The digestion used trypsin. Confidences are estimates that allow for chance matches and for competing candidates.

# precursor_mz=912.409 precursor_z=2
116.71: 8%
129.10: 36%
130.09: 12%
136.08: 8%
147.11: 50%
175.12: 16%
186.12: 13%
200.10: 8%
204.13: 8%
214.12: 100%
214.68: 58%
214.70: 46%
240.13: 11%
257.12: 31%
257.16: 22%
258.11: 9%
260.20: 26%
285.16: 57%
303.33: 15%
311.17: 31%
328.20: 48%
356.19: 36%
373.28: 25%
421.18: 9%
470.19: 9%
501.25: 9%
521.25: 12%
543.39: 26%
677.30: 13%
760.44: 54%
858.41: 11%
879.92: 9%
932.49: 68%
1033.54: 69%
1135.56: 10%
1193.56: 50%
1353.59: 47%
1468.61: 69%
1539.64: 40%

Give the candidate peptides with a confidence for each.
GGVAADC(cam)C(cam)TGDGC(cam)GLLIK
Reliability: very strong

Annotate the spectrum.
147.11: y1 | 260.20: y2 | 373.28: y3 | 543.39: y5 | 760.44: y7 | 932.49: y9 | 1033.54: y10 | 1193.56: y11 | 1353.59: y12 | 677.30: y12++ | 1468.61: y13 | 1539.64: y14 | 214.12: b3 | 285.16: b4 | 356.19: b5 | 129.10: y1-H2O | 130.09: y1-NH3 | 186.12: a3 | 257.16: a4 | 328.20: a5 | 258.11: int. AAD

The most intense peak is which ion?
m/z 214.12, ion b3, the first 3 residues (GGV), charge 1+.

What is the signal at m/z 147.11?
m/z 147.11 is identified as y1, representing the last residue (K), charge 1+.

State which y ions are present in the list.
y1, y2, y3, y5, y7, y9, y10, y11, y12, y13 and y14.